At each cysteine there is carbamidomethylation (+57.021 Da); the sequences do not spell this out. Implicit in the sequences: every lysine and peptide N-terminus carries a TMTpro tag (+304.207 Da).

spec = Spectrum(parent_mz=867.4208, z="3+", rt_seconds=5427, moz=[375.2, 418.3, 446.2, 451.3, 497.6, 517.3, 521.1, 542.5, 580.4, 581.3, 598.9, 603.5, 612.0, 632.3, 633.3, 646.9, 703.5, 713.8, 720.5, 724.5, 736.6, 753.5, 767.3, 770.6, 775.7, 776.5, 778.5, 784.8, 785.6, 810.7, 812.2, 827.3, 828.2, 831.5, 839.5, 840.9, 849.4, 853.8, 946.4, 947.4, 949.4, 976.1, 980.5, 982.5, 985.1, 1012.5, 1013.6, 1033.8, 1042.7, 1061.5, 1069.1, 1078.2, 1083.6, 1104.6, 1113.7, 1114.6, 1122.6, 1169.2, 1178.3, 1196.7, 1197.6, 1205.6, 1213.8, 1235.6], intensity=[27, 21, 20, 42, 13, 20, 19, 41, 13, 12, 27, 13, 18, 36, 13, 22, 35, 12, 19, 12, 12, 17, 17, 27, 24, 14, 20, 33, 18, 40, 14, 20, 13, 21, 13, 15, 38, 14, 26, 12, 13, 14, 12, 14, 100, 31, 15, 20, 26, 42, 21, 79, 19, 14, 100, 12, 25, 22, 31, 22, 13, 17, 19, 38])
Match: ISCLSFALDDLDDQADAAEAR
How sure: very strong
Theoretical neutral mass: 2599.2397 Da
Intensity explained: 56%
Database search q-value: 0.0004
From protein: Protein FAM50B (FAM50B, Q9Y247)
Species: Homo sapiens
Residues whose order the peaks leave open: S2-L4, S5-F6
Ions assigned:
  375.2 y3
  418.3 b1
  446.2 y4
  517.3 y5
  542.5 b7(2+)
  632.3 y6
  633.3 y6 iso1
  713.8 b10(2+)
  770.6 b11(2+)
  778.5 b4
  831.5 y8
  946.4 y9
  947.4 y9 iso1
  949.4 b14(2+)
  976.1 b15-H2O(2+)
  985.1 b15(2+)
  1012.5 b6
  1013.6 b6 iso1
  1042.7 b16(2+)
  1061.5 y10
  1069.1 b17-H2O(2+)
  1078.2 b17(2+)
  1083.6 b7
  1104.6 b18-H2O(2+)
  1113.7 b18(2+)
  1169.2 b19-H2O(2+)
  1178.3 b19(2+)
  1196.7 b8
  1197.6 b8 iso1
  1213.8 b20(2+)

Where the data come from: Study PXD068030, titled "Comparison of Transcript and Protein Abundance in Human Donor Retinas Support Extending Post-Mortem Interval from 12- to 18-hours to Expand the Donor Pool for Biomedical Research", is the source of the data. Organism: Homo sapiens. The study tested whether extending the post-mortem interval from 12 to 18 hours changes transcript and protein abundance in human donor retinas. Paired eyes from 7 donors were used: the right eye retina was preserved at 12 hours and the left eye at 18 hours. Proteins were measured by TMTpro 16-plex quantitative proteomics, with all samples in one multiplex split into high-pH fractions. Sample details: material: retina (macular punch inferior to fovea); mixed in multiplex: post-mortem interval 12 h and 18 h, 7 donors; fraction: high pH fraction 22% acetonitrile. Proteins were digested with trypsin. The peptide ions were fragmented by CID; the mass spectrometer was Orbitrap Eclipse. Fragment tolerance: 0.5 m/z.